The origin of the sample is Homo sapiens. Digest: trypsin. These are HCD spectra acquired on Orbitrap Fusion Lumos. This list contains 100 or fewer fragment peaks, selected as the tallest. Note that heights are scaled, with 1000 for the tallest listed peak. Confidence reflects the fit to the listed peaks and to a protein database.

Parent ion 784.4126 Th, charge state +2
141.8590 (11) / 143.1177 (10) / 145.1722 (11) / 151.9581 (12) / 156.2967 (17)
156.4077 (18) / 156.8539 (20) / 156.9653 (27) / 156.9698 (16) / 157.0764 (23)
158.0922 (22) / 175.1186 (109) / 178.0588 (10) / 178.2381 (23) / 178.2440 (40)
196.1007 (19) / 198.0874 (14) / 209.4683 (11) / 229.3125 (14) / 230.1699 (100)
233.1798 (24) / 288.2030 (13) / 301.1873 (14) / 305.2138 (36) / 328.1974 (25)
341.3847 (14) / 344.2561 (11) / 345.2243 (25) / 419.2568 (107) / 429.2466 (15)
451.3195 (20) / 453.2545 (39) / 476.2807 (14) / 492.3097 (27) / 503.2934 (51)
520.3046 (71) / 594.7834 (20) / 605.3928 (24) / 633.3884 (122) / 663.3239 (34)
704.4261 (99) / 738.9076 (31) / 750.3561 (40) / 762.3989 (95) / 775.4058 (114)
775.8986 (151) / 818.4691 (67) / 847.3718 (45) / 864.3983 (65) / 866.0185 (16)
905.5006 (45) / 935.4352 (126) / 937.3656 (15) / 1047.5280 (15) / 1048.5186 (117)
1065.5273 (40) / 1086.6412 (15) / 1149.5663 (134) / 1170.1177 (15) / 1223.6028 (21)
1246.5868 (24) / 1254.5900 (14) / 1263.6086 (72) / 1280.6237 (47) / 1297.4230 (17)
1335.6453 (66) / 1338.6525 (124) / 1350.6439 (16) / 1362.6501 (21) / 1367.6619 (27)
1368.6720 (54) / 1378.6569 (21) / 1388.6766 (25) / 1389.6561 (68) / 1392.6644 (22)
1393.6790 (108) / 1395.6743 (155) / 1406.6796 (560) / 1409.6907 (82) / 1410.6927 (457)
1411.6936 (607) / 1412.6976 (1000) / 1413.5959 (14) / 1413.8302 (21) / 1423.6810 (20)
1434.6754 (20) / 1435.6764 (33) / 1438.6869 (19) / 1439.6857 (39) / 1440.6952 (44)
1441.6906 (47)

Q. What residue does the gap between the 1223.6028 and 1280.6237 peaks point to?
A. The gap comes to 57.0209. The residue that fits is glycine (G), residue mass 57.0215.

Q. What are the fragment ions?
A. {"175.1186": "y1", "288.2030": "y2", "345.2243": "y3", "503.2934": "y5", "663.3239": "y6", "750.3561": "y7", "864.3983": "y8", "935.4352": "y9", "1048.5186": "y10", "1149.5663": "y11", "419.2568": "b1", "520.3046": "b2", "633.3884": "b3", "704.4261": "b4", "818.4691": "b5", "905.5006": "b6", "1065.5273": "b7", "1223.6028": "b9", "1280.6237": "b10", "158.0922": "y1-17", "328.1974": "y3-17", "429.2466": "y4-17", "847.3718": "y8-17", "1047.5280": "b7-18", "492.3097": "a2", "605.3928": "a3", "775.4058": "prec-18^2", "775.8986": "prec-17^2", "305.2138": "tag ion"}

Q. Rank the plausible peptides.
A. (tmtpro)-NTLANSC(cam)GTGIR - near certain